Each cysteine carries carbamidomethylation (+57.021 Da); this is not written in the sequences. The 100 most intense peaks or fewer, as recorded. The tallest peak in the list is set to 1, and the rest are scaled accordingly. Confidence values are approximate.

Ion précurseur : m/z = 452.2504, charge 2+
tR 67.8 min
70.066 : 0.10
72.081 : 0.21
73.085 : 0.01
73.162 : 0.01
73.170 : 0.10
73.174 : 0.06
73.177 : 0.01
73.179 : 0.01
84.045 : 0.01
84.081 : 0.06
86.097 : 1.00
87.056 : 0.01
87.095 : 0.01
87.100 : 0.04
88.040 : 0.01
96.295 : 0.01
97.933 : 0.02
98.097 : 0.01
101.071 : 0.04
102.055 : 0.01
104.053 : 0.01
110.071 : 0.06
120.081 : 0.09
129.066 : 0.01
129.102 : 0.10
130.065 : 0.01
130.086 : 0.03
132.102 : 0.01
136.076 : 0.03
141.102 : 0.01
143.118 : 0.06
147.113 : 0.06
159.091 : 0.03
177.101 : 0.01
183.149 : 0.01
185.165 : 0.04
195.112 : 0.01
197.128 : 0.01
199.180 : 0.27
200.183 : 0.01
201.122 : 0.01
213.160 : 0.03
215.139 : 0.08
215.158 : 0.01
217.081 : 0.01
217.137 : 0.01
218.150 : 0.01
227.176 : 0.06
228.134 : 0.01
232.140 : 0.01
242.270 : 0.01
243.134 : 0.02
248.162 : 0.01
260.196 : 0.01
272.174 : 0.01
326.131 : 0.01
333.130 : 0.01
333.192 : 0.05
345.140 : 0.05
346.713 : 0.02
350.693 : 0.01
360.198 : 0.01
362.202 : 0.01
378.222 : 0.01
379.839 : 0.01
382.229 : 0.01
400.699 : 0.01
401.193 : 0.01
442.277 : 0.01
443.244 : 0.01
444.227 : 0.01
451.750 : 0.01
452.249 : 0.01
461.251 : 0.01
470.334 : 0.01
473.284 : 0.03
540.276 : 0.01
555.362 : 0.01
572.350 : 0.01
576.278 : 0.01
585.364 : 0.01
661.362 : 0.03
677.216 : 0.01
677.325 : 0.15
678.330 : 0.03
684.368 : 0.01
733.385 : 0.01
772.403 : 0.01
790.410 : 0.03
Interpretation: LLTDQWK, 99%
Mods: none
Formula: C42H66N10O12
Calculated mass: 902.4862 Da
Mass error: +0.1 ppm
Share of listed intensity explained: 62%
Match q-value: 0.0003
Peak identities:
| m/z | ion |
|---|---|
| 84.045 | Imm-Q-NH3 |
| 84.081 | Imm-K-NH3 |
| 86.097 | Imm-L/I |
| 87.100 | Imm-L/I iso1 |
| 88.040 | Imm-D |
| 101.071 | Imm-Q |
| 129.102 | y1-H2O |
| 130.086 | y1-NH3 |
| 147.113 | y1 |
| 159.091 | Imm-W |
| 197.128 | int(LT-H2O) |
| 199.180 | a2 |
| 200.183 | a2 iso1 |
| 215.139 | int(LT) |
| 217.081 | int(TD) |
| 227.176 | b2 |
| 333.192 | y2 |
| 345.140 | int(TDQ) |
| 444.227 | y3-NH3 |
| 452.249 | precursor(2+) |
| 461.251 | y3 |
| 576.278 | y4 |
| 677.325 | y5 |
| 678.330 | y5 iso1 |
| 772.403 | y6-H2O |
| 790.410 | y6 |

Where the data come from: organism=Nematostella vectensis. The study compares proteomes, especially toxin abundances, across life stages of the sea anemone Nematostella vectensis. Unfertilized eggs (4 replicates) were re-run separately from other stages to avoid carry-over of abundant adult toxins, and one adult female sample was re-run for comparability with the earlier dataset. Digestion enzyme: trypsin. Which instrument and fragmentation? Q Exactive and HCD.